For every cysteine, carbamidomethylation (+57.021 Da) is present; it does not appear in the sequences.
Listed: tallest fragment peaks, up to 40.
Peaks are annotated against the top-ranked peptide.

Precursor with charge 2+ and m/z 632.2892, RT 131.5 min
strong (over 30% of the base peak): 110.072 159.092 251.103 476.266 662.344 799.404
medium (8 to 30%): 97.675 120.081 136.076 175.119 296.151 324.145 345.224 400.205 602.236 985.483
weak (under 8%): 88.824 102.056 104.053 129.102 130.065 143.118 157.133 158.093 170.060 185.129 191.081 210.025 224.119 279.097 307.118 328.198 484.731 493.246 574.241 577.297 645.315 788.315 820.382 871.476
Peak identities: 175.119 -> y1 +R, 345.224 -> y3 +GL, 476.266 -> y4 +M, 662.344 -> y5 +W, 799.404 -> y6 +H, 400.205 -> y6++, 985.483 -> y7 +W, 493.246 -> y7++, 279.097 -> b2 +DY, 602.236 -> b4 +WH, 788.315 -> b5 +W, 158.093 -> y1-NH3, 328.198 -> y3-NH3, 645.315 -> y5-NH3, 484.731 -> y7-NH3++, 251.103 -> a2, 574.241 -> a4, 296.151 -> int. WH-CO, 324.145 -> int. WH, 104.053 -> immonium M, 110.072 -> immonium H, 136.076 -> immonium Y, 159.092 -> immonium W
Putative peptide: DYWHWMGLR - almost certain
PTMs: none
Elemental formula: C60H78N16O13S
Precursor error: -1.3 ppm
Share of listed intensity explained: 85%
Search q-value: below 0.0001
Order taken from the database: D1-Y2, G7-L8

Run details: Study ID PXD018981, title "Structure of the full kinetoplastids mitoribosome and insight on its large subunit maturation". The study's record names Leishmania tarentolae and Trypanosoma cruzi cruzi. The proteins underwent trypsin digestion. Acquired on Q Exactive with HCD.